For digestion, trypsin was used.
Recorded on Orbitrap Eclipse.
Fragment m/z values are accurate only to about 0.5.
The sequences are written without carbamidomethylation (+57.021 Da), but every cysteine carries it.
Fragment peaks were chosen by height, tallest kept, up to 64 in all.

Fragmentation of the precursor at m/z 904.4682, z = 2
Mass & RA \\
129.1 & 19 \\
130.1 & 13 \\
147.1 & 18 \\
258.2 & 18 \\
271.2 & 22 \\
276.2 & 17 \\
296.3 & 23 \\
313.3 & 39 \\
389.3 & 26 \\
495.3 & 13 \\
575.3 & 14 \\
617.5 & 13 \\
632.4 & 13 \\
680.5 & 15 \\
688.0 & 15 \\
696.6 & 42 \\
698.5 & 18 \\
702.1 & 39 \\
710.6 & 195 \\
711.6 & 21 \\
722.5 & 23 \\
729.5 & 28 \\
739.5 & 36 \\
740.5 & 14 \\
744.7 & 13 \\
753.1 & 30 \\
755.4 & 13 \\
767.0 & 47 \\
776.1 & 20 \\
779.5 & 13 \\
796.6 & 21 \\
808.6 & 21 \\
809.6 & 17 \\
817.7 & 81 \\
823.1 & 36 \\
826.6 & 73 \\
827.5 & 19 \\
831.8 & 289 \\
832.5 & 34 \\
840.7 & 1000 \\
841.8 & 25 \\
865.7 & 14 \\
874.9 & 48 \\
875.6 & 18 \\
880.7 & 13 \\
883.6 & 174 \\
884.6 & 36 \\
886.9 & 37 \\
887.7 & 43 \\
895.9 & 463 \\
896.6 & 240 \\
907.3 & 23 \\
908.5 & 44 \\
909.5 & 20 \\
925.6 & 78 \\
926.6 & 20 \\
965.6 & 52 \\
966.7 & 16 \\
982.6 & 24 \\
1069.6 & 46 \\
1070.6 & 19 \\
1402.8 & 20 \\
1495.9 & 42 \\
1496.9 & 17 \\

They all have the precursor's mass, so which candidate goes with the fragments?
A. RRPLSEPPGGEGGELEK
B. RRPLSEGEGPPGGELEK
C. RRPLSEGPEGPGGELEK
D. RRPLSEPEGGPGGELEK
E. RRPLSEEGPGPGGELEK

Answer: B
Matched b and y ions: 16 for A, 19 for B, 16 for C, 16 for D and 17 for E.

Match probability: 0.99
Marked peaks: 276.2 y2, 296.3 b2-NH3, 313.3 b2, 389.3 y3, 710.6 b14++, 722.5 b6-NH3, 729.5 y7, 767.0 b15++, 779.5 b7-NH3, 796.6 b7, 808.6 y8-H2O, 817.7 y16-H2O++, 831.8 b16++, 883.6 y9, 884.6 y9 13C, 895.9 precursor-H2O++, 908.5 b8-NH3, 909.5 b8-NH3 13C, 925.6 b8, 926.6 b8 13C, 965.6 b9-NH3, 966.7 b9-NH3 13C, 982.6 b9, 1069.6 y11, 1070.6 y11 13C, 1495.9 y15, 1496.9 y15 13C